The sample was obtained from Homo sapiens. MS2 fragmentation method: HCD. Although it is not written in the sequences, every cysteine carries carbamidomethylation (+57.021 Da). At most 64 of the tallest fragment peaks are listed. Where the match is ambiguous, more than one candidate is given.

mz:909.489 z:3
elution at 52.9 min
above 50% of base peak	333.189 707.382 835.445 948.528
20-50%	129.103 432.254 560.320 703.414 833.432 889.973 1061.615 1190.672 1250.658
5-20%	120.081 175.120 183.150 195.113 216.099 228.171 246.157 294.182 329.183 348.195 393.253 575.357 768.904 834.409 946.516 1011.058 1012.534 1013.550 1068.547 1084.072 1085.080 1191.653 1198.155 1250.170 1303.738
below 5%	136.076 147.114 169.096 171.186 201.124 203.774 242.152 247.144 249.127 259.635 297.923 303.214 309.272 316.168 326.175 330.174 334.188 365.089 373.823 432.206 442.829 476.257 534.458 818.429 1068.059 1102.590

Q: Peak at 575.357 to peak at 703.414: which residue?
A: The distance between the peaks is 128.057, which fits the residue mass of glutamine (Q), 128.059.

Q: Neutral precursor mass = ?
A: 2725.445 Da, obtained as 3 × (m/z − 1.00728).

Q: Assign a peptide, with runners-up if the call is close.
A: KVYALQPLDHEELELLQFQVSAR
Estimated confidence: firm

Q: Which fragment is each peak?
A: immonium F at 120.081, immonium Y at 136.076, y_1 at 175.120, b_2 at 228.171, internal LQ at 242.152, y_2 at 246.157, internal PLD at 326.175, y_3 at 333.189, internal YAL at 348.195, y_4 at 432.254, y_5 at 560.320, b_5 at 575.357, b_6 at 703.414, y_6 at 707.382, b_13++ at 768.904, b_14++ at 833.432, y_7 at 835.445, b_15++ at 889.973, b_16++ at 946.516, y_8 at 948.528, y_17++ at 1012.534, y_9 at 1061.615, b_18++ at 1084.072, y_11 at 1303.738

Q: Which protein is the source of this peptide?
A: Protocadherin alpha-10 (PCDHA10, Q9Y5I2), residues 515 to 537 (shared; other genes: 9).

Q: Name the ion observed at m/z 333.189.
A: For m/z 333.189, the assignment is y_3: the last 3 residues (SAR), charge 1+.

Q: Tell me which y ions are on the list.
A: y1, y2, y3, y4, y5, y6, y7, y8, y9, y11 and y17.